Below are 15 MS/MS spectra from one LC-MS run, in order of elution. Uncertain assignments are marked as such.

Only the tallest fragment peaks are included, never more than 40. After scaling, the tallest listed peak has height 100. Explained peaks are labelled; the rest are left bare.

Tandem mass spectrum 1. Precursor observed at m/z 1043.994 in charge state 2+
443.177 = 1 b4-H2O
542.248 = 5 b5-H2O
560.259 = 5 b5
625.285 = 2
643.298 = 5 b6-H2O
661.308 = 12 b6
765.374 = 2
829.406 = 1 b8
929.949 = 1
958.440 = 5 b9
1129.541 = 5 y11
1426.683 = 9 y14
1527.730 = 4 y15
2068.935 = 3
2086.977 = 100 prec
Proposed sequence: TEETVTPAEPEAETSAEPAK
P(correct): 60%
Not ruled out: another sequence or form (40%)

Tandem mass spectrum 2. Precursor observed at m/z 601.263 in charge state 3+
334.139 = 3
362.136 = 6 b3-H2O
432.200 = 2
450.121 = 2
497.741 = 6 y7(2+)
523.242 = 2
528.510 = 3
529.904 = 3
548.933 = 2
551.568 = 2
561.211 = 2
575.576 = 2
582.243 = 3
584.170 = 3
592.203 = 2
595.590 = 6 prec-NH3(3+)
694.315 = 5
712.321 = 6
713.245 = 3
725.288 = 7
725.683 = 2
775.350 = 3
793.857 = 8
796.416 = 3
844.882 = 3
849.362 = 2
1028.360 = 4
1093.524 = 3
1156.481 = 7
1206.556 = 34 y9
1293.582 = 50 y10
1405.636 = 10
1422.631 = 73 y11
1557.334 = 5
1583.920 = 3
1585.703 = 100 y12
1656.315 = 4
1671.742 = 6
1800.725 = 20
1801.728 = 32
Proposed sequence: DTYESPDHYFEKDR
P(correct): 55%
Not ruled out: another sequence or form (45%)

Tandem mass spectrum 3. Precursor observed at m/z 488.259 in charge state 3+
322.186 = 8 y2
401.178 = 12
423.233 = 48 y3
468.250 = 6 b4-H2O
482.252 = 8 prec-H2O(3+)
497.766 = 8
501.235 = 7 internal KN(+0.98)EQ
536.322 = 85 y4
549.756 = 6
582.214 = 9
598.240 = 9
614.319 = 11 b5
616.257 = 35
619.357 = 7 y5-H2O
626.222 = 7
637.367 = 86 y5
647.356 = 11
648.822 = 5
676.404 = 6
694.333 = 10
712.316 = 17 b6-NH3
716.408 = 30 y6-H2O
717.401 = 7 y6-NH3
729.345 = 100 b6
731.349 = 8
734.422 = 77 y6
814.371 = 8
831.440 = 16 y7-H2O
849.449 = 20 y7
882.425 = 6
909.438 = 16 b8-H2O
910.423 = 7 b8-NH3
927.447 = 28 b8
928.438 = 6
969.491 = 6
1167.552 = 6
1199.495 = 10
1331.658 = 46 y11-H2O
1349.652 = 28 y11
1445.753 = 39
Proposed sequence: IKN(+0.98)EQDPTLTFR
P(correct): 60%
Not ruled out: IKNEQ(+0.98)DPTLTFR (35%)
The site of the modification is ambiguous.

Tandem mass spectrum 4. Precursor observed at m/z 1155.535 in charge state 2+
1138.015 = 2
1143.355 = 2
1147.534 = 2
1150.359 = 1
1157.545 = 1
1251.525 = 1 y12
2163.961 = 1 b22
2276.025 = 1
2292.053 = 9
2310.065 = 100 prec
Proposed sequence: LTVTAAQ(+0.98)TANSC(+57.02)NSDGNGIADTK
P(correct): 20%
Not ruled out: LTVTAAQTAN(+0.98)SC(+57.02)NSDGNGIADTK (20%); LTVTAAQTANSC(+57.02)NSDGN(+0.98)GIADTK (10%); LTVTAAQTANSC(+57.02)NSDGNGIADTK isolated at M+1 (5%); another sequence or form (45%)

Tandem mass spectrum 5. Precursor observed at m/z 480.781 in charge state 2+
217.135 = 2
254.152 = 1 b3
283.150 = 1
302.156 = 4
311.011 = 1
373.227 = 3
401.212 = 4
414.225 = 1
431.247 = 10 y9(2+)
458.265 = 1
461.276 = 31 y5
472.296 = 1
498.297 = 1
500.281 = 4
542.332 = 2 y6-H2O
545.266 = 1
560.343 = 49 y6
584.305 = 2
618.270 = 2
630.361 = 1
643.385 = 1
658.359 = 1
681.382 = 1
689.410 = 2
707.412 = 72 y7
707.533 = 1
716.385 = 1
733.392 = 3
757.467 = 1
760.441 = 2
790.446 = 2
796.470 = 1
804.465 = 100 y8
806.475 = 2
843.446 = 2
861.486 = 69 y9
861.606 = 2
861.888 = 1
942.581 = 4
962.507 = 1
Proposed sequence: VGPFVGGSLK
P(correct): 99%
Chemical formula: C45H73N11O12
Bonds covered: 5 of 9
Termini: one end was not made by the enzyme

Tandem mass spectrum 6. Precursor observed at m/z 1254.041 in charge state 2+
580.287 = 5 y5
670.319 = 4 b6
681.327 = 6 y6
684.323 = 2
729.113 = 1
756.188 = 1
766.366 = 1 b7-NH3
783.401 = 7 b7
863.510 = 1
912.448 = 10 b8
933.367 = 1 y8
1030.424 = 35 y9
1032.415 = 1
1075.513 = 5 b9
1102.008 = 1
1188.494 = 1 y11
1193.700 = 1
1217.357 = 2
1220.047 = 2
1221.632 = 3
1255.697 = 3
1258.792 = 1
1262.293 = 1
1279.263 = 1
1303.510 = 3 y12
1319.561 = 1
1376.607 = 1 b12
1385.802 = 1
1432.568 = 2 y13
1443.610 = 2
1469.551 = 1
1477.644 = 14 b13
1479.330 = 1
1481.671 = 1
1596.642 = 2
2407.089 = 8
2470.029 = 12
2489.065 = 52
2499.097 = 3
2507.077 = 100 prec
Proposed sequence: QLQDGQIEYEDGTPC(+47.98)TTSQM(+15.99)AK
P(correct): 85%
Not ruled out: another sequence or form (15%)
Chemical formula: C100H159N27O44S2
Bonds covered: 11 of 21

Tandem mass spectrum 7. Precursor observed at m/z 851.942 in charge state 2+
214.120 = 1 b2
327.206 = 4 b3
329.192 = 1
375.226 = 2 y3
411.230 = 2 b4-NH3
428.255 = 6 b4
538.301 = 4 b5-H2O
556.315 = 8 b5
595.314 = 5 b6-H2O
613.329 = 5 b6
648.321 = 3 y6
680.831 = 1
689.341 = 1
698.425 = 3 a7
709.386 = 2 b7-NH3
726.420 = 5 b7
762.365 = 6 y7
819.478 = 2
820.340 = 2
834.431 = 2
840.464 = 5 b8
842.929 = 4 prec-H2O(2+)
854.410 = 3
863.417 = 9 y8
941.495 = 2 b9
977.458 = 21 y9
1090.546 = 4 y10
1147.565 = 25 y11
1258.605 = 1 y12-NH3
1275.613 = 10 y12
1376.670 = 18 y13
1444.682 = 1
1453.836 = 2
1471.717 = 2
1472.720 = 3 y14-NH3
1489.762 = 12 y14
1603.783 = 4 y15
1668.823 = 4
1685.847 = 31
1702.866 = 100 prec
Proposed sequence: VNITQGLNTNDSADLK
P(correct): 99%
Chemical formula: C70H119N21O28
Bonds covered: 11 of 15
Termini: one end was not made by the enzyme

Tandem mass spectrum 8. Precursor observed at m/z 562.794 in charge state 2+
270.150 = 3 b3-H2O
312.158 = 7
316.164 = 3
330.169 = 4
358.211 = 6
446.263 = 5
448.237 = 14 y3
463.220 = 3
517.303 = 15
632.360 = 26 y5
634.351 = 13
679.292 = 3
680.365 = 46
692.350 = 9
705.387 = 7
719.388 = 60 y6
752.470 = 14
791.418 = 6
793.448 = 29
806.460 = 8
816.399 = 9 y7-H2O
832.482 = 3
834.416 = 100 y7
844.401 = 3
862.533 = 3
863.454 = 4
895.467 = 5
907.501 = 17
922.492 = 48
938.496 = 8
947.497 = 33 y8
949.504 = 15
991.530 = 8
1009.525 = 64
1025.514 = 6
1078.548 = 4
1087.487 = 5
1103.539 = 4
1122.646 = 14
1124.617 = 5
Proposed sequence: SSLDSALC(+57.02)LR isolated at M+3
P(correct): 99%
Chemical formula: C45H80N14O17S
Bonds covered: 5 of 9
Protein: Actin-related protein 2/3 complex subunit 4 (AM587_10015449, W2M6R8)

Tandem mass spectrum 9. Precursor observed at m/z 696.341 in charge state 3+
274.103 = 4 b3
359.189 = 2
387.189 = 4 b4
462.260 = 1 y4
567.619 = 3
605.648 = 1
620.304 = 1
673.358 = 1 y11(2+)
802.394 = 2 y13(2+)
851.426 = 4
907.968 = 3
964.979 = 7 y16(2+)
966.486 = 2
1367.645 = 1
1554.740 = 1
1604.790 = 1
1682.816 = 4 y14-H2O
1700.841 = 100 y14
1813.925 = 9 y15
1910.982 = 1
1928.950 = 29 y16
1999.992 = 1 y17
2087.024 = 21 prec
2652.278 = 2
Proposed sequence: SADLPEELRLNEQ(+0.98)ETVDK
P(correct): 45%
Not ruled out: SADLPEELRLN(+0.98)EQETVDK (40%); another sequence or form (15%)
The site of the modification is ambiguous.

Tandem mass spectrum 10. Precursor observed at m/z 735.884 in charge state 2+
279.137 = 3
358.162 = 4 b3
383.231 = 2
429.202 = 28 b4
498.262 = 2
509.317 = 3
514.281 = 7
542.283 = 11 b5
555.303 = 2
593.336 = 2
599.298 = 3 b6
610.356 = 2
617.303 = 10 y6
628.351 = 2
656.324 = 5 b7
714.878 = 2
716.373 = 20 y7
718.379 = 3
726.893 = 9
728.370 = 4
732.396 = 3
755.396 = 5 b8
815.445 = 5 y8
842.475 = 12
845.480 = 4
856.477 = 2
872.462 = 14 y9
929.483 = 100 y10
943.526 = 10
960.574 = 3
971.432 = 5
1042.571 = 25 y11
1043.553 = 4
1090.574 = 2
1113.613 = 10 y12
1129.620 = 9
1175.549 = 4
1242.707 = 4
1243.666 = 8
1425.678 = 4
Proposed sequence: DIEAIGGVVNAQ(+0.98)AGR
P(correct): 55%
Not ruled out: DIEAIGGVVN(+0.98)AQAGR (40%)
The site of the modification is ambiguous.

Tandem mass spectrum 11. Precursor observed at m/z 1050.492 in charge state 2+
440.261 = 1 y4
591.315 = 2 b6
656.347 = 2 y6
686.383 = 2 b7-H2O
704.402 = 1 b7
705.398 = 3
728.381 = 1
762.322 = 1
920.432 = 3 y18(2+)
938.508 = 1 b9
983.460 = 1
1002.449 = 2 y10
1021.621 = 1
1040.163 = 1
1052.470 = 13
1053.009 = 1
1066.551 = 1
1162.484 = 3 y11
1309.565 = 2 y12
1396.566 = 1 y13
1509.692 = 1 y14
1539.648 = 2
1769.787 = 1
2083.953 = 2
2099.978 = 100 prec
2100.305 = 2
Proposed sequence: FLATSALSFC(+57.02)GSSDSEPAPR
P(correct): 90%
Chemical formula: C90H138N24O32S
Bonds covered: 8 of 19
Termini: one end was not made by the enzyme

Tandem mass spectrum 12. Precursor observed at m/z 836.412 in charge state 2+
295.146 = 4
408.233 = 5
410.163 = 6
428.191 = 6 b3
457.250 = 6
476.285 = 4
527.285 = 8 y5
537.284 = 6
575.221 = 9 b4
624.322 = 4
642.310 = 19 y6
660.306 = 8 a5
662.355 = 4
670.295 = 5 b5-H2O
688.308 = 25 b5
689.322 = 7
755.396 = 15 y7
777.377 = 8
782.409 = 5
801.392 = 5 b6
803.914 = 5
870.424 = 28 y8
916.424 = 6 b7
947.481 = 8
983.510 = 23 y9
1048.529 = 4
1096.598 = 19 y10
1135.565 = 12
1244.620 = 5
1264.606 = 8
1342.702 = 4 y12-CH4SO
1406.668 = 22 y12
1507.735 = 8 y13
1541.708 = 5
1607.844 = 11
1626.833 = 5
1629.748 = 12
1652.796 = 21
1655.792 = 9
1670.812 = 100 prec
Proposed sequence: YTYM(+15.99)LIDIDAPDPK isolated at M+1
P(correct): 99%
Chemical formula: C76H115N15O25S
Bonds covered: 9 of 13

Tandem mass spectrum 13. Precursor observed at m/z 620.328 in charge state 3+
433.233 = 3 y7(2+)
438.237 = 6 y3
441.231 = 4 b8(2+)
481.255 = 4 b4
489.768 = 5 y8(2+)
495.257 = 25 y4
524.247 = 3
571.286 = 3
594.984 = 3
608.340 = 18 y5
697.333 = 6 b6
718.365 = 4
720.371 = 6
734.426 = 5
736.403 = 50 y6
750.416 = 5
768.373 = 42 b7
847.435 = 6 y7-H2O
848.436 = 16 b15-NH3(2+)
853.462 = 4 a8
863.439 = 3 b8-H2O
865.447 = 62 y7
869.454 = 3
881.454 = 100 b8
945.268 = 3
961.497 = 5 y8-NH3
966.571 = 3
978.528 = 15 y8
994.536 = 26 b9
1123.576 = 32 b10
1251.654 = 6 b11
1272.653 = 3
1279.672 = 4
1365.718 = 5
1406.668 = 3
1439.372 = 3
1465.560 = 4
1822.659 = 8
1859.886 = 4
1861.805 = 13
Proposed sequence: FPHVSEALLEQLGYQK
P(correct): 99%
Chemical formula: C86H131N21O25
Bonds covered: 9 of 15
Termini: one end was not made by the enzyme

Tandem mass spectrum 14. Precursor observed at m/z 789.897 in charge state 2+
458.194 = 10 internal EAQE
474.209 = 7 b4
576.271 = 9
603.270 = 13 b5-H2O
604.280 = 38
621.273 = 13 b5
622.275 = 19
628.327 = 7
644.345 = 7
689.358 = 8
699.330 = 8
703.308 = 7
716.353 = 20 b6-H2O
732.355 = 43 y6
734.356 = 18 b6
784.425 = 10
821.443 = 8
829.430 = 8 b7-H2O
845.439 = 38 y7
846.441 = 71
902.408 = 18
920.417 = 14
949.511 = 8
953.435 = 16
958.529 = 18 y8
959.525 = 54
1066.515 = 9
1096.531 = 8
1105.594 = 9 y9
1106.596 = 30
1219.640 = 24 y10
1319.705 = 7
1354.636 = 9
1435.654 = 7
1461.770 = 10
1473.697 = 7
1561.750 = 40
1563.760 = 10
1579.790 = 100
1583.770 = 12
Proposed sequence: Q(+0.98)MVNFILQEAQEK
P(correct): 85%
Not ruled out: another sequence or form (15%)
Chemical formula: C69H111N17O23S
Bonds covered: 5 of 12

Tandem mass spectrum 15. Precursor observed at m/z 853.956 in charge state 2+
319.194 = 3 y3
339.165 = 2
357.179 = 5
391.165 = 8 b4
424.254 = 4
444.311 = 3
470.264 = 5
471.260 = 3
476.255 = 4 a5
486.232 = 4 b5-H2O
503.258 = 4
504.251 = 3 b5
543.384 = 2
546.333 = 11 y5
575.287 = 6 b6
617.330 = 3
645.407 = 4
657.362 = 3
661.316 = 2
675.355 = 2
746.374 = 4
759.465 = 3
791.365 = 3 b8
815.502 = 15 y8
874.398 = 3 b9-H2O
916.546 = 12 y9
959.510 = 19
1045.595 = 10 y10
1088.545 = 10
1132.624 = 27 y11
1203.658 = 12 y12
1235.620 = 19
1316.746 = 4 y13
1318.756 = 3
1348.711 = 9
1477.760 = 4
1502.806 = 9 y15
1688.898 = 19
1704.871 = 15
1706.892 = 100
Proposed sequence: GFGQ(+0.98)IASETGLVNLATK
P(correct): 95%
Chemical formula: C75H123N19O26
Bonds covered: 9 of 16

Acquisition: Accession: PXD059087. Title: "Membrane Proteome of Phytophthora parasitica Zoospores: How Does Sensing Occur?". The origin of the sample is Phytophthora nicotianae. Experimental condition: material: zoospore flagella membrane fraction; time: zoospore stage; medium: V8 liquid medium, then 2% water agar for 7 days, zoospores released in water; extract: membrane-enriched (Mem-PER), SDS-PAGE gel band in-gel tryptic digest. Digested with trypsin. Spectrometer: timsTOF Pro.